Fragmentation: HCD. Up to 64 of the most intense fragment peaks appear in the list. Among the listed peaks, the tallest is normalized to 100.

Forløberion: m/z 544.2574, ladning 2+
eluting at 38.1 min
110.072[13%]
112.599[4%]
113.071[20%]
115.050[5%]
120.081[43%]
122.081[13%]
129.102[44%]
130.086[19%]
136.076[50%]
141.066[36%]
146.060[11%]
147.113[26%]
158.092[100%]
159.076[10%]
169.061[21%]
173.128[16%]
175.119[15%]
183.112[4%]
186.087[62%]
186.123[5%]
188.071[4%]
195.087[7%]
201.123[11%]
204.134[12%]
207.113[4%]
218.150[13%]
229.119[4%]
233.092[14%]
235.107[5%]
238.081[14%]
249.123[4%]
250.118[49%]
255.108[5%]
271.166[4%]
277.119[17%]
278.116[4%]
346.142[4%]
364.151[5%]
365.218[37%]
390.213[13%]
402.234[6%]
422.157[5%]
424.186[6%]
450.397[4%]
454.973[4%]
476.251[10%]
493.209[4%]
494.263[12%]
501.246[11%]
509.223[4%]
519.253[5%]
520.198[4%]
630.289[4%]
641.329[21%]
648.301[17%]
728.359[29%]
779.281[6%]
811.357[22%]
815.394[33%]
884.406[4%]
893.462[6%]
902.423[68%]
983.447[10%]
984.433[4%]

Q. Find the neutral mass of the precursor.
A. Applying (m/z − 1.00728) × 2 yields 1086.500 Da.

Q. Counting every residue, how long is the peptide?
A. 10 amino acid residues.

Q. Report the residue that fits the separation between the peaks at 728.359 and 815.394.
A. The peaks are 87.035 apart, matching serine (S) with residue mass 87.032.

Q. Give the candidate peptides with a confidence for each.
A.
1. NASSSFEFAK (firm, 99%)

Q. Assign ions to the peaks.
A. y1 at 147.113 | y2 at 218.150 | y3 at 365.218 | y4 at 494.263 | y5 at 641.329 | y6 at 728.359 | y7 at 815.394 | y8 at 902.423 | b2 at 186.087 | y1-H2O at 129.102 | y1-NH3 at 130.086 | y2-NH3 at 201.123 | y4-H2O at 476.251 | y8-H2O at 884.406 | b2-NH3 at 169.061 | b3-H2O at 255.108 | a2 at 158.092 | internal AS-H2O at 141.066 | internal AS at 159.076 | internal SF-CO at 207.113 | internal SF at 235.107 | internal FE-CO at 249.123 | internal FE at 277.119 | internal SFE at 364.151 | internal FEF at 424.186 | imm(F) at 120.081